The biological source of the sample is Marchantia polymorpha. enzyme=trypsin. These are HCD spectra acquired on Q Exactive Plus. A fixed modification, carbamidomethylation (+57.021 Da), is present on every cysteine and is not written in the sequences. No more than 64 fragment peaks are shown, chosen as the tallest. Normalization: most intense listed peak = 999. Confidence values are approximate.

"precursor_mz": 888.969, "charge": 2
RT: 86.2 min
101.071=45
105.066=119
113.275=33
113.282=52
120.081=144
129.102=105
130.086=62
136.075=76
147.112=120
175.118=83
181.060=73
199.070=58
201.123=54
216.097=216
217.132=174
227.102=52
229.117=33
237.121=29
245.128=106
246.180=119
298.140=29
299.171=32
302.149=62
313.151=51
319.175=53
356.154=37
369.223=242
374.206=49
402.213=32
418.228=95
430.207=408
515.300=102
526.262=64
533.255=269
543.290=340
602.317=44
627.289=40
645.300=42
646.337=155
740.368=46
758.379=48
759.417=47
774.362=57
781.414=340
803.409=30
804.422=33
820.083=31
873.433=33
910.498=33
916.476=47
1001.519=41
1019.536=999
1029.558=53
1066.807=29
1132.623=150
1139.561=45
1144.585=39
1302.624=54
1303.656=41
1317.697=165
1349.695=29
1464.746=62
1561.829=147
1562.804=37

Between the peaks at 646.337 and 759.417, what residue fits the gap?
Peak-to-peak difference 113.080; matches leucine or isoleucine (L/I), residue mass 113.084.

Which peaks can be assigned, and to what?
y1 +K 147.112
y2 +V 246.180
y4 +GD 418.228
y5 +D 533.255
y6 +I 646.337
y7 +I 759.417
y9 +PY 1019.536
y10 +I 1132.623
y12 +GQ 1317.697
y14 +PF 1561.829
y14^2+ 781.414
b2 +SQ 216.097
b3 +P 313.151
b6 +FGQ 645.300
b7 +I 758.379
y1-H2O 129.102
y1-NH3 130.086
y9-H2O 1001.519
b2-NH3 199.070
b6-H2O 627.289
b7-H2O 740.368
ID-CO internal 201.123
PF-CO internal 217.132
ID internal 229.117
PF internal 245.128
GQI internal 299.171
PFG internal 302.149
IPY internal 374.206
QPFG internal 430.207
PFGQI internal 543.290
PYIID internal 602.317
immonium Q 101.071
immonium F 120.081
immonium Y 136.075

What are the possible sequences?
SQPFGQIPYIIDGDVK
Conf.: highly likely, 90%
Competing matches: none found

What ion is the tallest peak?
The identity of the m/z 1019.536 peak is y9: the last 9 residues (PYIIDGDVK), charge 1+.

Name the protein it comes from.
glutathione transferase (AXG93_412s1020, A0A176VP93), residues 49 to 64.